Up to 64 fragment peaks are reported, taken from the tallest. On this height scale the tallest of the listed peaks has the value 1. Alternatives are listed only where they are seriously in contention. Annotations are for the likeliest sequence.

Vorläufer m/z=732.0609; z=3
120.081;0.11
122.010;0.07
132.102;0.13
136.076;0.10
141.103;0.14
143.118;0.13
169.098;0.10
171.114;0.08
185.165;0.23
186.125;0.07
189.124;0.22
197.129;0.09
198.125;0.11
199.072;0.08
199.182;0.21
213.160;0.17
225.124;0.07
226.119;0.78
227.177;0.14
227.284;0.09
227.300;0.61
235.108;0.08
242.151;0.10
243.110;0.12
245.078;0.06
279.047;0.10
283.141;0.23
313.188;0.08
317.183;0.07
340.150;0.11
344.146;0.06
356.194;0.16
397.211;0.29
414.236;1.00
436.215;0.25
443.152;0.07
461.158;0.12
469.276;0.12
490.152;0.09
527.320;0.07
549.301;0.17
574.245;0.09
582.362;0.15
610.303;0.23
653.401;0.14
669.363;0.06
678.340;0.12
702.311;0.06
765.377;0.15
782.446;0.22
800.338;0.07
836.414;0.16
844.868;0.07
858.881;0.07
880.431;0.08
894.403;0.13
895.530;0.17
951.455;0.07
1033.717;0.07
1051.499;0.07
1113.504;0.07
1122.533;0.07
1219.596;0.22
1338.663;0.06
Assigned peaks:
y1 +L 132.102
y2 +G 189.124
y3 +Q 317.183
y4 +P 414.236
y5 +L 527.320
b2 +LL 227.177
b4 +NQ 469.276
b5 +L 582.362
b6 +A 653.401
b7 +E 782.446
b8 +I 895.530
y2-H2O 171.114
y4-NH3 397.211
b13-NH3 1338.663
a2 199.182
int PQG 283.141
int QLA 313.188
int LNQ 356.194
Candidate: LLNQLAEIGNSSDLQALPQGL (prob. 99%)
Modified residues: none | Molecular formula: C95H160N26O33 | Calculated monoisotopic mass: 2193.1641 Da | Precursor error: -1.5 ppm | Matched intensity: 36% | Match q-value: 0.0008 | Termini: one end was not made by the enzyme | Order taken from the database: N3-Q4, G9-A16

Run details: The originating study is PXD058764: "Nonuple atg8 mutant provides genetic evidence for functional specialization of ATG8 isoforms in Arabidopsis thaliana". This sample is of Arabidopsis thaliana origin. Recorded for this sample: strain: Col-0; material: seedlings, 7-day-old; extract: streptavidin pull-down of biotinylated proteins, on-bead trypsin digest. The digestion used trypsin. These are HCD spectra acquired on Orbitrap Exploris 480.